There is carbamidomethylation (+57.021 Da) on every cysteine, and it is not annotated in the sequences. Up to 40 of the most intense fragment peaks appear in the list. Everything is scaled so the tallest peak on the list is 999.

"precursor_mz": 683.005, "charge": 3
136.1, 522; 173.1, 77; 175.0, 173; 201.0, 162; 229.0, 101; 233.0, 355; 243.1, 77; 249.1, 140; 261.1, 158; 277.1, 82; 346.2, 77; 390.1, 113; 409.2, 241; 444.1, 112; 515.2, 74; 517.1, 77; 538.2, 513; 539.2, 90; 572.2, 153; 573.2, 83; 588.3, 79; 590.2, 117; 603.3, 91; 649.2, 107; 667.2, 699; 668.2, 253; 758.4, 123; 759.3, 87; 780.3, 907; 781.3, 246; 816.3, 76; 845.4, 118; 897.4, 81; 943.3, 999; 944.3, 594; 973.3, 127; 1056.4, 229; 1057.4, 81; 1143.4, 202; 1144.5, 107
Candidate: FLETVENASIYLEEYAR (confident, 99%)
Modified residues: none
Calculated mass: 2045.9946 Da
Explained intensity: 84%
Backbone bonds with an ion: 11 of 16
Protein: Ferritin and Dps (Tery_2787, Q110V6)
Location: 110-126
Taxon: Trichodesmium erythraeum
Measured neutral mass: 2045.993 Da
Interpreted peaks: immonium Y at 136.1; y(1) at 175.0; y(2)-NH3 at 229.0; a(2) at 233.0; b(2)-H2O at 243.1; b(2) at 261.1; b(3) at 390.1; y(3) at 409.2; b(8)-H2O^2 or b(8)-NH3^2 at 444.1; y(4) at 538.2; y(4) isotope at 539.2; y(9)^2 or b(5)-H2O at 572.2; b(5) at 590.2; y(5)-H2O at 649.2; y(5) at 667.2; y(5) isotope at 668.2; y(6) at 780.3; y(6) isotope at 781.3; b(7)-NH3 at 816.3; y(7) at 943.3; y(7) isotope at 944.3; b(9)-H2O at 973.3; y(8) at 1056.4; y(8) isotope at 1057.4; y(9) at 1143.4; y(9) isotope at 1144.5

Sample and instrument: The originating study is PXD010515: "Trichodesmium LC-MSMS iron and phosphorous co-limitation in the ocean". The specimen is from Trichodesmium erythraeum IMS101. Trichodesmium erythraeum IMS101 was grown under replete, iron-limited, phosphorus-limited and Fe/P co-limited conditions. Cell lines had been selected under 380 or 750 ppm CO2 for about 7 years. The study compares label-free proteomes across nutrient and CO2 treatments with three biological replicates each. The sample: strain: IMS101. The proteins had been digested by trypsin. Which instrument? Orbitrap Fusion. Fragments were measured at unit resolution, so match them within 0.5 m/z.